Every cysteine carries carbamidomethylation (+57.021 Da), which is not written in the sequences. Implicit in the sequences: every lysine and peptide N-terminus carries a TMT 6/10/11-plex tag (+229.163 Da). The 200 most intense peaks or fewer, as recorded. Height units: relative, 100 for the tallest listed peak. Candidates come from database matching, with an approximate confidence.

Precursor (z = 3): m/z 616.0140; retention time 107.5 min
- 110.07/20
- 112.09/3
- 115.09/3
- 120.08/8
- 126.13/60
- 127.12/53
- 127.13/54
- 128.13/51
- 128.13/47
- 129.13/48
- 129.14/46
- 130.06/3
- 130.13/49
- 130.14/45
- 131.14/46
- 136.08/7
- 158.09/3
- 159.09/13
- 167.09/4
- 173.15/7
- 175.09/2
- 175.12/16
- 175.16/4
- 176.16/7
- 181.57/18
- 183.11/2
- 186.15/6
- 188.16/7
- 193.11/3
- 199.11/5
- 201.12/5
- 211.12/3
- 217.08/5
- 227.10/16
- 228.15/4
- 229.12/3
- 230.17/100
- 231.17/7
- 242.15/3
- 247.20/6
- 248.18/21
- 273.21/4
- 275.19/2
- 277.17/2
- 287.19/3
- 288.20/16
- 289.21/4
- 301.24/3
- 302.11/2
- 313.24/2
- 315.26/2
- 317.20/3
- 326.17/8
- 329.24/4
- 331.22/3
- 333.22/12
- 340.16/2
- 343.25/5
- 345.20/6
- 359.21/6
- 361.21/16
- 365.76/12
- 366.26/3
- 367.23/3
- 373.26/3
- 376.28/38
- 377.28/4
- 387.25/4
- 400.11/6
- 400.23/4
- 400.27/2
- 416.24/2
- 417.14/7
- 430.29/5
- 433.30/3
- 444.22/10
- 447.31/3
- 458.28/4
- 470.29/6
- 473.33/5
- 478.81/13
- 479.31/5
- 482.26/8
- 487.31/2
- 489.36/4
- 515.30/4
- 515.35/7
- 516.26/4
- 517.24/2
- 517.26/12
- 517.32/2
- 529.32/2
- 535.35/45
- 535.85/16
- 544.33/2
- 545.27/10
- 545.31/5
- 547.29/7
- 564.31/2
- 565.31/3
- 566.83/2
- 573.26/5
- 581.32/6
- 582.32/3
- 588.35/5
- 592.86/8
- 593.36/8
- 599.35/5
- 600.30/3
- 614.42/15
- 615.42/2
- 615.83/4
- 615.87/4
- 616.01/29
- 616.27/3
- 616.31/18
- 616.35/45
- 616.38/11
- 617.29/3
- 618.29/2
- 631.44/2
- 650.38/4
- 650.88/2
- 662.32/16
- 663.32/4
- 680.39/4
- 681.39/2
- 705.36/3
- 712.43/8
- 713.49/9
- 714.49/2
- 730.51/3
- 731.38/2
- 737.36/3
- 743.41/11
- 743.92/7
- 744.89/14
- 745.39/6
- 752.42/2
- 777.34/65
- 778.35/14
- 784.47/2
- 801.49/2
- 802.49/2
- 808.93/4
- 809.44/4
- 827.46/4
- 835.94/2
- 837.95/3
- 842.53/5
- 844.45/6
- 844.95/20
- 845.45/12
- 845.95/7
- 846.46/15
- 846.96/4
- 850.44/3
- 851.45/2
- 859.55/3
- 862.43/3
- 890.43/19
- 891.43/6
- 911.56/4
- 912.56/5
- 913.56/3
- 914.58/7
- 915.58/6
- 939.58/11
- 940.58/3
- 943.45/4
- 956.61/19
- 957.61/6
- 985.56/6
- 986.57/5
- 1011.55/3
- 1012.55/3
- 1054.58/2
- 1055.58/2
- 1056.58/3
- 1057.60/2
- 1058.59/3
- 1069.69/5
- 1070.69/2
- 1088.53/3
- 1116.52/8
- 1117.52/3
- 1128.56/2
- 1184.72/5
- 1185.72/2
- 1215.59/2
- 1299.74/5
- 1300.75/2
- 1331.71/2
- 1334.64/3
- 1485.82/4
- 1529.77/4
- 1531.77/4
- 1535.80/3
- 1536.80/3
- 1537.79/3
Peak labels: 112.09 immonium R-17, 126.13 reporter, 127.12 reporter, 127.13 reporter, 128.13 reporter, 128.13 reporter, 129.13 reporter, 129.14 reporter, 130.13 reporter, 130.14 reporter, 131.14 reporter, 159.09 immonium W, 230.17 tag ion, 231.17 tag ion M+1, 326.17 int(DLP), 333.22 a1, 361.21 b1, 365.76 y4(2+), 366.26 y4(2+) M+1, 376.28 y1, 377.28 y1 M+1, 417.14 int(WDD), 430.29 y5(2+), 470.29 y6-17(2+), 478.81 y6(2+), 479.31 y6(2+) M+1, 515.35 y2-17, 535.35 y7(2+), 535.85 y7(2+) M+1, 547.29 b2, 592.86 y8(2+), 593.36 y8(2+) M+1, 616.01 p(3+), 616.35 p(3+) M+1, 631.44 y3, 650.38 y9(2+), 650.88 y9(2+) M+1, 662.32 b3, 663.32 b3 M+1, 713.49 y4-17, 714.49 y4-17 M+1, 730.51 y4, 743.41 y10(2+), 743.92 y10(2+) M+1, 777.34 b4, 778.35 b4 M+1, 842.53 y5-17, 859.55 y5, 862.43 a5, 890.43 b5, 891.43 b5 M+1, 939.58 y6-17, 940.58 y6-17 M+1, 956.61 y6, 957.61 y6 M+1, 1069.69 y7, 1070.69 y7 M+1, 1088.53 a7, 1116.52 b7, 1117.52 b7 M+1, 1184.72 y8, 1185.72 y8 M+1, 1215.59 b8, 1299.74 y9, 1300.75 y9 M+1, 1485.82 y10
Sequences that fit:
1) MWDDLPEVVRK | 0.99
Precursor mass error: -1.2 ppm
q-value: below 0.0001
Protein: D-beta-hydroxybutyrate dehydrogenase, mitochondrial (Bdh1, Q80XN0)
Order not fixed by the main ion series: V9-R10

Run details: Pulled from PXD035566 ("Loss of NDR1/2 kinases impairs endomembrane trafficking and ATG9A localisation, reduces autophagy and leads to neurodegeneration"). The biological material was derived from Mus musculus. Sample details: strain: C57BL/6J background; material: hippocampus; time: postnatal day 20; extract: total proteome (phospho-enrichment flow-through), high-pH reversed-phase fraction; tmt mix: 5 control and 5 Ndr1/2 double knockout hippocampi; fraction: high-pH fraction 4. The protein sample was treated with trypsin for digestion. MS instrument: Orbitrap Eclipse | fragmentation: HCD.